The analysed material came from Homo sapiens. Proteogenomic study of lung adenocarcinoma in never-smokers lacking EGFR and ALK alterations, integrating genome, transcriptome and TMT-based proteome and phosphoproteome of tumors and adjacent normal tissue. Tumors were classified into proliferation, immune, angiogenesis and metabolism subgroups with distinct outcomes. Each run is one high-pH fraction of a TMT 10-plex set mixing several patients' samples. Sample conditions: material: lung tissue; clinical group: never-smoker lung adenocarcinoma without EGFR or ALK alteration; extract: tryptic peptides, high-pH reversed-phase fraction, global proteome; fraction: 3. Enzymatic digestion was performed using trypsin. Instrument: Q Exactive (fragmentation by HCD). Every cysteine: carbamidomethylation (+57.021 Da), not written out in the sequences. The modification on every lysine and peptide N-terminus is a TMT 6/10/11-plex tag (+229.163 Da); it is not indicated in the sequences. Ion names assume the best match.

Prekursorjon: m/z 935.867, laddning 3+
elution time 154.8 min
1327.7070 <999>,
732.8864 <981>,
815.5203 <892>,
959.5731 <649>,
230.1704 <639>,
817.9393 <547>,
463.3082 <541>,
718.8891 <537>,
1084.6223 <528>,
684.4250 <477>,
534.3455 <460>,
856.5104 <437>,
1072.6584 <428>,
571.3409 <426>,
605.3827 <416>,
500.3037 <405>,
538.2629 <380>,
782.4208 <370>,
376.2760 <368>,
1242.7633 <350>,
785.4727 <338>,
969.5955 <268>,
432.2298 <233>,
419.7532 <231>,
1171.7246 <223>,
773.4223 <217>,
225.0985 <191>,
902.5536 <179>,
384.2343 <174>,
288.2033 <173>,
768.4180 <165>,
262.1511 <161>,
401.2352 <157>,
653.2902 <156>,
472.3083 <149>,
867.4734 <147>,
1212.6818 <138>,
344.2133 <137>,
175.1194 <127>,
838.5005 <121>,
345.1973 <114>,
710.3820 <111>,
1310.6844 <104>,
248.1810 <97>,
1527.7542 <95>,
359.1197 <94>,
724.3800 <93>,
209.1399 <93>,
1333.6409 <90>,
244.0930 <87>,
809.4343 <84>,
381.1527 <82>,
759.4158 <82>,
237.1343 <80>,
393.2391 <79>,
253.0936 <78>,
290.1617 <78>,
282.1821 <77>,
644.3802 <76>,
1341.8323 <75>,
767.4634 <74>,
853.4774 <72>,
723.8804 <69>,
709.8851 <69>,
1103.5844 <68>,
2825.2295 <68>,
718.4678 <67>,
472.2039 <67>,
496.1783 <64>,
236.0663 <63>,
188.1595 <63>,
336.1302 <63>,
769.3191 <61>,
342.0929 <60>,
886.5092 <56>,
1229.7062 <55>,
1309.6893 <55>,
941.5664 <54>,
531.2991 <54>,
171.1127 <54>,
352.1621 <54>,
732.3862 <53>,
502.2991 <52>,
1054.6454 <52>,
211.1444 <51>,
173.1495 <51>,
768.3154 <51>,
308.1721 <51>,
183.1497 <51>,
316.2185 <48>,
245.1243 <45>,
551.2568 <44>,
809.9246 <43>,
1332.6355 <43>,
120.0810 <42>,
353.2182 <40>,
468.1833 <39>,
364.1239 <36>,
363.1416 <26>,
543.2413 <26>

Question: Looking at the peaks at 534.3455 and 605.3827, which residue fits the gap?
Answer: Measured gap 71.0372 versus residue mass 71.0371: a match to alanine (A).

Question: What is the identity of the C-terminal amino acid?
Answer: K, that is, lysine.

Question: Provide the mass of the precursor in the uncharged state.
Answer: 2804.579 Da, i.e. (m/z − 1.00728) × 3.

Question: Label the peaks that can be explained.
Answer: 1327.71 is b11, 732.89 is b12++, 815.52 is y6, 959.57 is y8, 230.17 is whole tag, 817.94 is b14++, 463.31 is y2, 1084.62 is b9, 684.43 is b5, 534.35 is y3, 856.51 is b7, 1072.66 is y9, 571.34 is b4, 605.38 is y4, 500.30 is b3, 782.42 is b13++, 376.28 is y1, 1242.76 is y11, 785.47 is b6, 969.60 is b8, 1171.72 is y10, 773.42 is b13-H2O++, 225.10 is int. DH-CO, 902.55 is y7, 401.24 is b2, 472.31 is a3, 867.47 is b15++, 1212.68 is b10, 344.21 is b1, 838.50 is b7-H2O, 1310.68 is b11-NH3, 359.12 is int. DQD, 724.38 is b12-NH3++, 209.14 is int. HV-CO, 244.09 is int. DQ, 809.43 is b14-NH3++, 381.15 is int. QDH, 237.13 is int. HV, 253.09 is int. DH, 282.18 is int. PLA, 1341.83 is y12, 767.46 is b6-H2O, 723.88 is b12-H2O++, 718.47 is y5, 472.20 is int. LDQD, 496.18 is int. DQDH, 1309.69 is b11-H2O, 941.57 is y8-H2O, 171.11 is int. VA, 352.16 is int. DHV, 1054.65 is y9-H2O, 211.14 is int. PL, 308.17 is int. HVA, 183.15 is int. PL-CO, 316.22 is a1, 353.22 is int. PLAA

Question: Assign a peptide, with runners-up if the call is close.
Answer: NGVALTALDQDHVAVLGSPLAASK (near certain)